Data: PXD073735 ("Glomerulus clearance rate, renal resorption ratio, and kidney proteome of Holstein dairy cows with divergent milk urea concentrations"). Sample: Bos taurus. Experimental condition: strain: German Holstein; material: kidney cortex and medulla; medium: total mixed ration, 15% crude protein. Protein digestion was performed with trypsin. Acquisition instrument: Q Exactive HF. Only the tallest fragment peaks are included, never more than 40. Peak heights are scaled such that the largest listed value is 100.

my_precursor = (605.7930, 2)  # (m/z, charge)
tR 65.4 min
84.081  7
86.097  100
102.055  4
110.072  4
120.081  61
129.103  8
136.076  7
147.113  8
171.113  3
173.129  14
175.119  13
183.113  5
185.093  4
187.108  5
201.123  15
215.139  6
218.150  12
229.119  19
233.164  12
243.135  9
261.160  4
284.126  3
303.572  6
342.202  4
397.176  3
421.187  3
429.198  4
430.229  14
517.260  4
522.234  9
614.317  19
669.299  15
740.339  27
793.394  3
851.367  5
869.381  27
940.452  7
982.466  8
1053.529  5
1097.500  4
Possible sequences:
  LDIEAFTMDR	high, 99%
Mass error: +1.2 ppm | Bond coverage: 8 of 9 | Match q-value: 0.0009 | Cleavage: one end was not made by the enzyme | Residues whose order the peaks leave open: M8-D9
Labelled peaks:
84.081  7 (unknown)
86.097  100 (imm. L/I)
102.055  4 (imm. E)
110.072  4 (unknown)
120.081  61 (imm. F)
129.103  8 (unknown)
136.076  7 (unknown)
147.113  8 (unknown)
171.113  3 (unknown)
173.129  14 (unknown)
175.119  13 (y1)
183.113  5 (unknown)
185.093  4 (unknown)
187.108  5 (unknown)
201.123  15 (a2)
215.139  6 (IE-28 internal)
218.150  12 (unknown)
229.119  19 (b2)
233.164  12 (unknown)
243.135  9 (IE internal)
261.160  4 (unknown)
284.126  3 (unknown)
303.572  6 (unknown)
342.202  4 (b3)
397.176  3 (unknown)
421.187  3 (y3)
429.198  4 (DIEA internal)
430.229  14 (unknown)
517.260  4 (unknown)
522.234  9 (y4)
614.317  19 (unknown)
669.299  15 (y5)
740.339  27 (y6)
793.394  3 (unknown)
851.367  5 (y7-18)
869.381  27 (y7)
940.452  7 (unknown)
982.466  8 (y8)
1053.529  5 (unknown)
1097.500  4 (y9)